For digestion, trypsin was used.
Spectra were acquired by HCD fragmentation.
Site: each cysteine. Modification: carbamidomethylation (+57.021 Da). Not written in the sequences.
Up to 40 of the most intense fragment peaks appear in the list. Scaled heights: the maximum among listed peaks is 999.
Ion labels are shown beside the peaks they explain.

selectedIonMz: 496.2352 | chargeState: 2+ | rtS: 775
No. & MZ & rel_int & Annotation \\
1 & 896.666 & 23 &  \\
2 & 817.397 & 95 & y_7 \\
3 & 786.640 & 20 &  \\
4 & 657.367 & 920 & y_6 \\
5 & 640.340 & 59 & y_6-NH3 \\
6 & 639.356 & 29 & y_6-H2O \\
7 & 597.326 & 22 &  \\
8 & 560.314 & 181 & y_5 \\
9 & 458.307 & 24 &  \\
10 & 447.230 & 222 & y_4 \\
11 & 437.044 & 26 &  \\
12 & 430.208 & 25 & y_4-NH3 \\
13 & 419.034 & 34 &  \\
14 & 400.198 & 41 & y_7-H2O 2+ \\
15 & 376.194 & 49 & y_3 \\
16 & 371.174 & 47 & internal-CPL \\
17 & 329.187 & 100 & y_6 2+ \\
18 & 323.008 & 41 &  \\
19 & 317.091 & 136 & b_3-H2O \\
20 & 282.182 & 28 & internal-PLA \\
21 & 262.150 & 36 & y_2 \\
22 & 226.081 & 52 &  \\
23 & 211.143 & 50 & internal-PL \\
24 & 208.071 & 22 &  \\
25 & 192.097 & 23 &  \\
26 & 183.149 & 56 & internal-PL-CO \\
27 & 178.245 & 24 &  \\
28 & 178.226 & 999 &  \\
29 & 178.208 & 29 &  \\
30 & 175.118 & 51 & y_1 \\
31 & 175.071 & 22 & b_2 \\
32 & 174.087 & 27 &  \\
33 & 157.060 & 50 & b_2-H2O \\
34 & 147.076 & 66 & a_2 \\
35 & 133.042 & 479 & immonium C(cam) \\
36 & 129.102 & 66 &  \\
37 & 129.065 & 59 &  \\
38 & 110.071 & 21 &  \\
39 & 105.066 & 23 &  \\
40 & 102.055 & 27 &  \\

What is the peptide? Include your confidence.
{"SSCPLANSR": "near certain, 99%"}

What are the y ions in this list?
y1, y2, y3, y4, y5, y6 and y7.

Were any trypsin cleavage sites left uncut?
No.

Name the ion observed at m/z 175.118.
m/z 175.118: y_1, the last residue (R), charge 1+.

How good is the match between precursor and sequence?
Theoretical m/z = 496.2349, thus error = +0.6 ppm.